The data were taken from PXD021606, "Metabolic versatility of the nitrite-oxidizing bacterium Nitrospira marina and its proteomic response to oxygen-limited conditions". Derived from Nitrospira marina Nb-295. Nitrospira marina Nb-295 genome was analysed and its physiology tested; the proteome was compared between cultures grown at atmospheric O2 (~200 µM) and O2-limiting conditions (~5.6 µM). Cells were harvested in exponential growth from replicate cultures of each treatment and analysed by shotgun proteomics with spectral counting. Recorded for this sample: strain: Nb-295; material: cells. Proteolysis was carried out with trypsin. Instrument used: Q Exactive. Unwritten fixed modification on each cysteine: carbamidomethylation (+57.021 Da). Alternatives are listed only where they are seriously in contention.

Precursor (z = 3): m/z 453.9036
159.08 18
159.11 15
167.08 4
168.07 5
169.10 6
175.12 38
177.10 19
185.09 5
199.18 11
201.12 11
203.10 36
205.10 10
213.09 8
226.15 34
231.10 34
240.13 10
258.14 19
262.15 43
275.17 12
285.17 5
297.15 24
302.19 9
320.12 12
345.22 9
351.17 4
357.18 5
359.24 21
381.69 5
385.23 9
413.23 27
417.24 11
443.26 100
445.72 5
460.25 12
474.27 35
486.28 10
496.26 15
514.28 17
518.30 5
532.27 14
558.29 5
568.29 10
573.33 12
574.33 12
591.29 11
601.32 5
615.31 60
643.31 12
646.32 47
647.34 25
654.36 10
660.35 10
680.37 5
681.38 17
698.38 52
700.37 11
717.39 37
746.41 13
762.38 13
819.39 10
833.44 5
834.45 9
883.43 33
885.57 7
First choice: RAGQTEGSVDLAR
Est. probability: 99%
Runners-up: -
Calculated mass: 1358.6902 Da | Precursor mass error: -0.9 ppm | Intensity explained: 22% | Bond coverage: 8 of 12 | Order taken from the database: R1-G3, G7-S8, L11-A12
Peak assignments:
- 175.12: y1+ +R
- 359.24: y3+ +LA
- 474.27: y4+ +D
- 573.33: y5+ +V
- 717.39: y7+ +GS
- 285.17: b3+ +RAG
- 413.23: b4+ +Q
- 514.28: b5+ +T
- 643.31: b6+ +E
- 700.37: y7-NH3+
- 496.26: b5-H2O+
- 385.23: a4+
- 486.28: a5+